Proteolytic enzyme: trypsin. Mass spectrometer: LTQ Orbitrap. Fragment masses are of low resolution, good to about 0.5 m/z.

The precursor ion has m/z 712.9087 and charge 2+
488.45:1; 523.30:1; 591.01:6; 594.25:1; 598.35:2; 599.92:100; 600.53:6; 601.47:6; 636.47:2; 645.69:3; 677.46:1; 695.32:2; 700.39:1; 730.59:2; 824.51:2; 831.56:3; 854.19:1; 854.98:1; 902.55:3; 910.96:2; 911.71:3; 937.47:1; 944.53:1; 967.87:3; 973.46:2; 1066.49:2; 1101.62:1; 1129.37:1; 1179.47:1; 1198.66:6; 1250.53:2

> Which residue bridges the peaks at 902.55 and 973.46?
The interval measures 70.91 and matches alanine (A), residue mass 71.04.

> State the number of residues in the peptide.
14 residues.

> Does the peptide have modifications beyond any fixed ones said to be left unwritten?
Modifications to report: none.

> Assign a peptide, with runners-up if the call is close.
IIPGAAATEIELAR (near certain)

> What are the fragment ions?
591.01,y12-H2O^2+
599.92,y12^2+
695.32,b8
831.56,y7
902.55,y8
973.46,y9
1198.66,y12

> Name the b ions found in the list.
b8.

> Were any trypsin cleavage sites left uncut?
Zero missed sites.

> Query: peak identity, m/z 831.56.
The ion y7 accounts for m/z 831.56: the last 7 residues (TEIELAR), charge 1+.

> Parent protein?
CCT-theta (Os03g0804800, B9F6J9), residues 412 to 425 (not unique: other genes encoding it, 1).